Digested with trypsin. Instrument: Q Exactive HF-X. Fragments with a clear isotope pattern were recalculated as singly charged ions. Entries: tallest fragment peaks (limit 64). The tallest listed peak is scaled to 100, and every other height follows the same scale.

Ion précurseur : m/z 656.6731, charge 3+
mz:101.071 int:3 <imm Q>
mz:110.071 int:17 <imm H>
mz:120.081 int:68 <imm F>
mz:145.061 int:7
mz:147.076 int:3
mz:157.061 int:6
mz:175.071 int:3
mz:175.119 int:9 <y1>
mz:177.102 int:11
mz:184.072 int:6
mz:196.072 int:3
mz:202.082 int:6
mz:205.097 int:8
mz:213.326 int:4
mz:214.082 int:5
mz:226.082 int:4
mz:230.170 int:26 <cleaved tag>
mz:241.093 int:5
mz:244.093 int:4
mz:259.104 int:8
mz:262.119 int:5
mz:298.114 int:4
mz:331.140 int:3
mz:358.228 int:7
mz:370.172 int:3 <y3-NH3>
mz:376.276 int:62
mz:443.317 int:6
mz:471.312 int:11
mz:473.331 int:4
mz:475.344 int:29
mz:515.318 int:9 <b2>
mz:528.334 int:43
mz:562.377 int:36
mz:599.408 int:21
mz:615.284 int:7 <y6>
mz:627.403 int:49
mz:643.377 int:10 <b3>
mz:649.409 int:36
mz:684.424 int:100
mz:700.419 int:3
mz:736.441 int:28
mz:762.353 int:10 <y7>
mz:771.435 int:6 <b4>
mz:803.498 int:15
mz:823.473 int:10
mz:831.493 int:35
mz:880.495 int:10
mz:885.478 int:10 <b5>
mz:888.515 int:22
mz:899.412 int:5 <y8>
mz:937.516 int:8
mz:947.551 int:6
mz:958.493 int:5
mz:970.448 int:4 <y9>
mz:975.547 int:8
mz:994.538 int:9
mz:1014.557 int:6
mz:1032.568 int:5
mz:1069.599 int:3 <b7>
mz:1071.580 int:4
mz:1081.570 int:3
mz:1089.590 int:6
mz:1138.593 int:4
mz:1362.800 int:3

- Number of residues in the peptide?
  It has 15 residues.

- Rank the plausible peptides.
  (tmt)-WVQQNIAHFGGNPDR (high)